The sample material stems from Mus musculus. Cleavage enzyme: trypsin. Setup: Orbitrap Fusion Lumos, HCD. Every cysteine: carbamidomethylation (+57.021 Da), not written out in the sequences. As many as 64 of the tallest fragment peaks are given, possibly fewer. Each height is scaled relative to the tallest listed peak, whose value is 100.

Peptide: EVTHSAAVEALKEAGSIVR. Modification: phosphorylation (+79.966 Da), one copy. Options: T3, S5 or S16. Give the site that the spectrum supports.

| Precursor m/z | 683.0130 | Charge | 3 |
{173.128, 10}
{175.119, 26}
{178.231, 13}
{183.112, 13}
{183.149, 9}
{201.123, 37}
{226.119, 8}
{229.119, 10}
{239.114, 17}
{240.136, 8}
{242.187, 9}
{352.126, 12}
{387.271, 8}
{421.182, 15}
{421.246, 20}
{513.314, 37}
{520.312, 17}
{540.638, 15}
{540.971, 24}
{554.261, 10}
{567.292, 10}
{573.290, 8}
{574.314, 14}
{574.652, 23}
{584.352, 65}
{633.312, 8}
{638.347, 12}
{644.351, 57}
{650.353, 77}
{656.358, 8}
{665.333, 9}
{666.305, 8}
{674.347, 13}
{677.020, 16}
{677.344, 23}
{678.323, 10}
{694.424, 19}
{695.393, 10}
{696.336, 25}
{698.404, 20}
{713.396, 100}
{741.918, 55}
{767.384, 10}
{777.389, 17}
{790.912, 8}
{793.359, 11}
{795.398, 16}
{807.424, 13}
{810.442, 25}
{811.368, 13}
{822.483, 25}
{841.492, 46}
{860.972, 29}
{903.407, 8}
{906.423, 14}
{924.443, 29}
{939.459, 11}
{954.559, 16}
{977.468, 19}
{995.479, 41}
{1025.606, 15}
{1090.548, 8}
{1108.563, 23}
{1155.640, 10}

Site: S16. Peptide: EVTHSAAVEALKEAGS(ph)IVR. Modification at S16 explains b7 at 696.336, b9 at 924.443 and b10 at 995.479; modification at S5 does not. S16, not T3, is consistent with b7 at 696.336, b9 at 924.443 and b10 at 995.479.

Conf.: 0.99
Marked peaks:
175.119 y1
387.271 y3
811.368 y7
939.459 y8
790.912 y15++
573.290 y16+++
229.119 b2
554.261 b5
696.336 b7
795.398 b8
924.443 b9
995.479 b10
1108.563 b11
513.314 y5-H3PO4
584.352 y6-H3PO4
713.396 y7-H3PO4
793.359 y7-H2O
841.492 y8-H3PO4
421.246 y8-H3PO4++
1025.606 y10-H3PO4
698.404 y14-H3PO4++
741.918 y15-H3PO4++
810.442 y16-H3PO4++
860.972 y17-H3PO4++
678.323 b7-H2O
777.389 b8-H2O
906.423 b9-H2O
977.468 b10-H2O
1090.548 b11-H2O
674.347 b13-H2O++
201.123 a2
650.353 precursor-H3PO4+++
239.114 internal-TH
242.187 internal-LK
Likely interfering peptide: VIRPLDQPSSFDATPYIK, charge 3, m/z 683.04; its peaks: y4 520.312, b6 694.424, y7 807.424, b7 822.483